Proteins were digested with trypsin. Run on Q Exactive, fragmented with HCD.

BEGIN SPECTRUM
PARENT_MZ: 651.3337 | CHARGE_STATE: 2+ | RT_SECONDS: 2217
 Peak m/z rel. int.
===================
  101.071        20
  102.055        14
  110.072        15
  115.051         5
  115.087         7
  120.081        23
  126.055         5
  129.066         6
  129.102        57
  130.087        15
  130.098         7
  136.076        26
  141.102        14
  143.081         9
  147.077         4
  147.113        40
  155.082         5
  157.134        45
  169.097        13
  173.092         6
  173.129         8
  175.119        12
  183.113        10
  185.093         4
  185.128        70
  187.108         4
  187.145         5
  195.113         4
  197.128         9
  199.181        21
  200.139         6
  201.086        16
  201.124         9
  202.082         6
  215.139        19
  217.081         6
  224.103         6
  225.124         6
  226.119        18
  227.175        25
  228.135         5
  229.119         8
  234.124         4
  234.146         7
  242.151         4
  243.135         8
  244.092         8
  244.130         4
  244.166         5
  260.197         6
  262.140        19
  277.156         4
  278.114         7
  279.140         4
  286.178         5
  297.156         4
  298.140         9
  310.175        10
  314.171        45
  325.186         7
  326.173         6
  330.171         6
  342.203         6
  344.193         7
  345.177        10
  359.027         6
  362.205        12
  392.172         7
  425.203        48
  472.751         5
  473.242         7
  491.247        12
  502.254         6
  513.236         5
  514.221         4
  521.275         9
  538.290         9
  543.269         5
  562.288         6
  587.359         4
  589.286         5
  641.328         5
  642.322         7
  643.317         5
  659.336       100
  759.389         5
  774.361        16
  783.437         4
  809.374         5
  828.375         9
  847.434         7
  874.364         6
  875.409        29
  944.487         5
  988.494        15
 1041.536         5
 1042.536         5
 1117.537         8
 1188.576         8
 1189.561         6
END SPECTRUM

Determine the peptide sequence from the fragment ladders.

Precursor at m/z 651.3337 and 2+, hence neutral mass 1300.653 Da.

y series (read from the C-terminus; start 19.018, water plus a proton):
y1 147.113: +128.095 = K
y2 234.146: +87.033 = S
y3 362.205: +128.059 = Q
y4 491.247: +129.042 = E
y5 562.288: +71.041 = A
y6 659.336: +97.048 = P
y7 774.361: +115.025 = D
y8 875.409: +101.048 = T
y9 988.494: +113.085 = L/I
y10 1117.537: +129.043 = E
y11 1188.576: +71.039 = A
Final y -> MH+: 113.08 = L/I

b series, N-terminal end first, starting from the mass of a proton (1.007):
b2 185.128: +184.121 = perhaps A + L/I (order unknown)
b3 314.171: +129.043 = E

Sequence matched: IAELTDPAEQSK (theoretical mass 1300.651 Da). Caveat: nothing in these steps tells L from I.

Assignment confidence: 0.99
Fragment annotation:
ion	m/z
immonium Q	101.071
immonium E	102.055
y1-H2O	129.102
y1-NH3	130.087
y1	147.113
a2	157.134
b2	185.128
y2	234.146
a3	286.178
internal PAE	298.140
b3	314.171
y6^2	330.171
y3-H2O	344.193
y3-NH3	345.177
y3	362.205
y4	491.247
y5	562.288
y6-H2O	641.328
precursor-H2O^2	642.322
y6	659.336
y7	774.361
y8	875.409
y9	988.494
y10	1117.537
y11	1188.576